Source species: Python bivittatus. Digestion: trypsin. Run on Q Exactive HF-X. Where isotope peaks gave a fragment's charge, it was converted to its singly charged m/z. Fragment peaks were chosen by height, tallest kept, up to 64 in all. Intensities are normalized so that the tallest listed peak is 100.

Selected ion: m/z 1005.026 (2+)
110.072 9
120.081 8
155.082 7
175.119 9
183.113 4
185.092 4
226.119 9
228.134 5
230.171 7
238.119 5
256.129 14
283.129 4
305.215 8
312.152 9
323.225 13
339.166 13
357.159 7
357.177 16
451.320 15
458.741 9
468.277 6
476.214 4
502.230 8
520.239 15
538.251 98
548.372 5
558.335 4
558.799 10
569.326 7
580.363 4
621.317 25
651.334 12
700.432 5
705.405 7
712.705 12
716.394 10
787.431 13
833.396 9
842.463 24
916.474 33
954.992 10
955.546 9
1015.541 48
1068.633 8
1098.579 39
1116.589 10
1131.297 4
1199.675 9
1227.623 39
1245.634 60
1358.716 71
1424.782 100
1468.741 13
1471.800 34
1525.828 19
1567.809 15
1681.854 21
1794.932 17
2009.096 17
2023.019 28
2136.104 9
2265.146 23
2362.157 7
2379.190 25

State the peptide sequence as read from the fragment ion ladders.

Converting the precursor at m/z 1005.026 (2+) to neutral mass gives 2008.037 Da.

y ions read from the C-terminal end; the starting point is water plus a proton (19.018):
y2 283.129: +264.111 = a gap consistent with T + Y
y(n) 538.251: +255.122 = a stretch of undetermined residues
y(n) 651.334: +113.083 = L/I
Whole peptide (MH+) minus the last y ion: 1357.71 = a stretch of undetermined residues

b series read N-terminus first; origin at a proton (1.007):
b1 468.277: +467.270 = Y with the terminal +304.21
b2 569.326: +101.049 = T
b3 716.394: +147.068 = F
b4 787.431: +71.037 = A
b5 916.474: +129.043 = E
b6 1015.541: +99.067 = V
b7 1116.589: +101.048 = T
b8 1245.634: +129.045 = E
b9 1358.716: +113.082 = L/I
b10 1471.800: +113.084 = L/I

These steps get as far as (tmtpro)-YTFAEVTELL<gap 255.122><gap 264.111>, leaving the gaps open. Each L may be isoleucine.

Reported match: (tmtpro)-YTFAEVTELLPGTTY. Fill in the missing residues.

255.122: PGT, 255.122 by calculation
264.111: TY, 264.111 by calculation
Peptide mass: 2008.037 Da (calculated).

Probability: 99%
Fragment matches:
y2+	283.129
y5+	538.251
y6+	651.334
b1+	468.277
b2+	569.326
b3+	716.394
b4+	787.431
b5+	916.474
b6+	1015.541
b7+	1116.589
b8+	1245.634
b9+	1358.716
b10+	1471.800
y5-H2O+	520.239
b7-H2O+	1098.579
b8-H2O+	1227.623
PG internal	155.082
PGT-H2O internal	238.119
PGT internal	256.129
PGTT internal	357.177
imm(F)	120.081
intact tag	305.215